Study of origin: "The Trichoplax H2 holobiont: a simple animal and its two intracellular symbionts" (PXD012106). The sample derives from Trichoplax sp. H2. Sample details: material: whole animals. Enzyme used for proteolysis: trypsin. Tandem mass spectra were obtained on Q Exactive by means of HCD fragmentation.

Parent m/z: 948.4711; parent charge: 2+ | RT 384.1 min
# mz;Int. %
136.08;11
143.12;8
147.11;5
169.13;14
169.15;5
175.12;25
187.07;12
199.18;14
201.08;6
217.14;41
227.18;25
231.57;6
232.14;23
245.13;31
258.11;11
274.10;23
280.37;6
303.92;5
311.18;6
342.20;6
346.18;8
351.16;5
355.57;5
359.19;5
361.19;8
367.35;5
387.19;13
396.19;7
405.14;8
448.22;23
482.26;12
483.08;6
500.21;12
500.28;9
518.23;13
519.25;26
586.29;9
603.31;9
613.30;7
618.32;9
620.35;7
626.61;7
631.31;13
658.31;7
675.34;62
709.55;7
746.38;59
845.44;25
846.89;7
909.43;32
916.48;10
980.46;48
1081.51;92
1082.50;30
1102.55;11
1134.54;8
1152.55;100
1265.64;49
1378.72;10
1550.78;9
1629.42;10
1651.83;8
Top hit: IMTGDLLATAC[Carbamidomethyl]EQFLGR
Estimated probability: 99%
Also possible: nothing close
Molecular formula: C81H134N22O26S2
Theoretical neutral mass: 1894.9281 Da
Precursor error: -0.2 ppm
Share of listed intensity explained: 59%
Bond coverage: 11 of 16
From protein: Band 7 domain-containing protein (TRIADDRAFT_28679, B3S497)
Explained peaks: 175.12 [y1]; 232.14 [y2]; 620.35 [y5]; 909.43 [y7]; 980.46 [y8]; 1081.51 [y9]; 1152.55 [y10]; 1265.64 [y11]; 1378.72 [y12]; 1550.78 [y14]; 1651.83 [y15]; 245.13 [b2]; 346.18 [b3]; 518.23 [b5]; 631.31 [b6]; 916.48 [b9]; 1134.54 [y10-H2O]; 500.21 [b5-H2O]; 613.30 [b6-H2O]; 217.14 [a2]; 199.18 [internal LL-CO]; 227.18 [internal LL]; 258.11 [internal EQ]; 274.10 [internal TGD]; 342.20 [internal DLL]; 387.19 [internal TGDL]; 405.14 [internal MTGD]